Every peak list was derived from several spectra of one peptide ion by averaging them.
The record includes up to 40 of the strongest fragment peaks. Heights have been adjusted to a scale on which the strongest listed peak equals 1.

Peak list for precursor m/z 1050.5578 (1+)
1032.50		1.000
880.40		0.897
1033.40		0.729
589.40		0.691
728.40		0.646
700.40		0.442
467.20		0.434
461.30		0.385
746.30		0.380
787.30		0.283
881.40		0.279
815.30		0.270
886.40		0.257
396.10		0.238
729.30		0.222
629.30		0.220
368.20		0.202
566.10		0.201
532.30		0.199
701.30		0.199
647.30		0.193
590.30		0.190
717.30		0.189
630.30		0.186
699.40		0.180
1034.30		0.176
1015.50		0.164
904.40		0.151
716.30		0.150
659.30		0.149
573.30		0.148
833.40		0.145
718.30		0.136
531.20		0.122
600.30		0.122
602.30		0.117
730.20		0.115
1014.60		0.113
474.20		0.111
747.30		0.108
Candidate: AVYQGAGVSAK
Reliability: very strong
Calculated mass: 1049.5506 Da; Intensity explained: 63%; From protein: Dipeptide-binding protein (dppA, P23847); Protein positions: 325-335
Explained peaks: y(5) 461.30 | y(6) 532.30 | y(7) 589.40 | y(8) 717.30 | y(9) 880.40 | b(7) 647.30 | b(8) 746.30 | b(9) 833.40 | b(10) 904.40 | y(8)-H2O 699.40 | y(8)-NH3 700.40 | b(7)-H2O 629.30 | b(8)-H2O 728.40 | b(9)-H2O 815.30 | b(10)-H2O 886.40 | prec-H2O 1032.50 | y(8)-NH3 iso1 701.30 | b(8)-H2O iso1 729.30 | b(8) iso1 747.30 | y(9) iso1 881.40

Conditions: Derived from Escherichia coli. Fragmentation mode: CID. MS2 resolution: low (0.5 m/z tolerance).